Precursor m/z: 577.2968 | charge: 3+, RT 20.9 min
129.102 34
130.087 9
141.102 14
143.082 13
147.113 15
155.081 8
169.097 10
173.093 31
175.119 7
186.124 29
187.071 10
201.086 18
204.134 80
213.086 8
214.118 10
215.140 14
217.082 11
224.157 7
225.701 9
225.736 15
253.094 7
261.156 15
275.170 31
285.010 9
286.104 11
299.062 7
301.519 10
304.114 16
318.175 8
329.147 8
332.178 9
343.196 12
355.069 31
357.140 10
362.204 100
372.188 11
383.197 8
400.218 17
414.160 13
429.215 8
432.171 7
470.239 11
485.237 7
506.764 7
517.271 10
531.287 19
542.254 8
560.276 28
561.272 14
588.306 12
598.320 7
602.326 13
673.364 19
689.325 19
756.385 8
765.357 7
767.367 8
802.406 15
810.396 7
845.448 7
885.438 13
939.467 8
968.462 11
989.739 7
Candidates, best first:
1) [Carbamidomethyl]-KDVPTTGETAAAAAQNK: 45%
2) K[Carbamidomethyl]DVPTTGETAAAAAQNK: 45%
Measured neutral mass: 1728.869 Da
Peak assignments under the best match: y1 at 147.113, y2 at 261.156, y5 at 531.287, y6 at 602.326, y7 at 673.364, y9 at 845.448, b1 at 186.124, b3 at 400.218, b5 at 598.320, b7 at 756.385, b8 at 885.438, y1-H2O at 129.102, y1-NH3 at 130.087, y3-NH3 at 372.188, b3-NH3 at 383.197, b9-H2O at 968.462, int. AAA at 214.118

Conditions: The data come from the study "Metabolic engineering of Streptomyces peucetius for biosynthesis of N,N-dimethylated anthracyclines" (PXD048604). The sample analysed here came from Streptomyces peucetius subsp. caesius. The proteins underwent trypsin digestion. The mass spectrometer used was Q Exactive HF, with HCD as the fragmentation method.